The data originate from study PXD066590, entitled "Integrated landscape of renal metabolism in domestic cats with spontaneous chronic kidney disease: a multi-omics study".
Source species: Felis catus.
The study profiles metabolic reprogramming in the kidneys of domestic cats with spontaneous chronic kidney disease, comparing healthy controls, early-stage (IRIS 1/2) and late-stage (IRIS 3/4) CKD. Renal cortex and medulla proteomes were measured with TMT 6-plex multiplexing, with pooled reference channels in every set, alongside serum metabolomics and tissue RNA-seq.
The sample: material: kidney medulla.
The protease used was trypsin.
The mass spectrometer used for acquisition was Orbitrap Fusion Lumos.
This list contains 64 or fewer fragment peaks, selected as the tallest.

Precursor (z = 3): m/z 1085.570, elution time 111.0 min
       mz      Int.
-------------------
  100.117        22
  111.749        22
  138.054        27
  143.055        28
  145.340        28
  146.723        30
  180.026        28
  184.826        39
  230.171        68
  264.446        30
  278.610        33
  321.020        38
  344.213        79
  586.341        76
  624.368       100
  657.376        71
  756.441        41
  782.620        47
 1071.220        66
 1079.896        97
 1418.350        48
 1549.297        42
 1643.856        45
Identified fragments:
624.368 → y9^2
344.213 → b1
586.341 → b3
657.376 → b4
756.441 → b5
1079.896 → prec-NH3^3
230.171 → tag ion
ID: [TMT6plex]-NLEAVETLGSTSTIC[Carbamidomethyl]SDK[TMT6plex]TGTLTQNR
Certainty: 60%
Alternatives: n/a
Precursor neutral mass: 3253.688 Da